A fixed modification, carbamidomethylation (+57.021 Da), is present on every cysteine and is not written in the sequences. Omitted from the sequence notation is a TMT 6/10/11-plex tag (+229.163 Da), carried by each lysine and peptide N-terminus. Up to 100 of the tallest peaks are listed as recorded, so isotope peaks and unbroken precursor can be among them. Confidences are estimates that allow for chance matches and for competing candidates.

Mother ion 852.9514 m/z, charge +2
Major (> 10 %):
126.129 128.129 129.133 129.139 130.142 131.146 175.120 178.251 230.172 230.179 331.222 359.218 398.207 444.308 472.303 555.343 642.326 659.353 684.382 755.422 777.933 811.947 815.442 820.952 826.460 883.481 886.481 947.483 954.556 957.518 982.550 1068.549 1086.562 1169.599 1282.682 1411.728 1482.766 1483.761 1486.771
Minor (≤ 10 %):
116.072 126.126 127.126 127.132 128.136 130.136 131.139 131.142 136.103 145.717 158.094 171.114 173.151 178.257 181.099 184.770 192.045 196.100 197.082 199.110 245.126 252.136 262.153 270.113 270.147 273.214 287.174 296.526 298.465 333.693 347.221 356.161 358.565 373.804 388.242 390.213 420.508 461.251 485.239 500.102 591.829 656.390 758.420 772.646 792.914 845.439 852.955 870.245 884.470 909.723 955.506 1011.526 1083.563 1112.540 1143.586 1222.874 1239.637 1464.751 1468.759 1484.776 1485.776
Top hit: EIM[+15.9949]EAAGVPTAQSR
Assignment confidence: confident
Calculated mass: 1703.8715 Da
Bond coverage: 12 of 13
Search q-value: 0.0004
Protein match: Phosphoribosylamine--glycine ligase (purD, B8FP07)
Location: 108-121
Organism: Desulfitobacterium hafniense
Precursor neutral mass: 1703.888 Da
Labelled peaks:
175.120,y1
262.153,y2
390.213,y3
461.251,y4
659.353,y6
758.420,y7
815.442,y8
886.481,y9
957.518,y10
1086.562,y11
359.218,b1
472.303,b2
947.483,b7
158.094,y1-NH3
245.126,y2-NH3
642.326,y6-NH3
1068.549,y11-H2O
1169.599,y12-CH4SO
1282.682,y13-CH4SO
555.343,b3-CH4SO
684.382,b4-CH4SO
755.422,b5-CH4SO
826.460,b6-CH4SO
883.481,b7-CH4SO
982.550,b8-CH4SO
331.222,a1
444.308,a2
820.952,precursor-CH4SO++
852.955,precursor++
252.136,internal PTA-H2O
270.147,internal PTA
398.207,internal PTAQ
485.239,internal PTAQS
230.172,intact tag
126.126,tag reporter
126.129,tag reporter
127.126,tag reporter
127.132,tag reporter
128.129,tag reporter
128.136,tag reporter
129.133,tag reporter
129.139,tag reporter
130.136,tag reporter
130.142,tag reporter
131.139,tag reporter
131.142,tag reporter
131.146,tag reporter

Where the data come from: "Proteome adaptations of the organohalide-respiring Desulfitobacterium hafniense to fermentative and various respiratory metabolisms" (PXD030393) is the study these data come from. This sample is of Desulfitobacterium hafniense DCB-2 origin. Conditions of this sample: strain: DCB-2; material: cells; extract: OFF-Gel peptide fraction; fraction: 02. Proteolysis was carried out with trypsin. Instrument used: Orbitrap Fusion Lumos. Fragmentation used: HCD.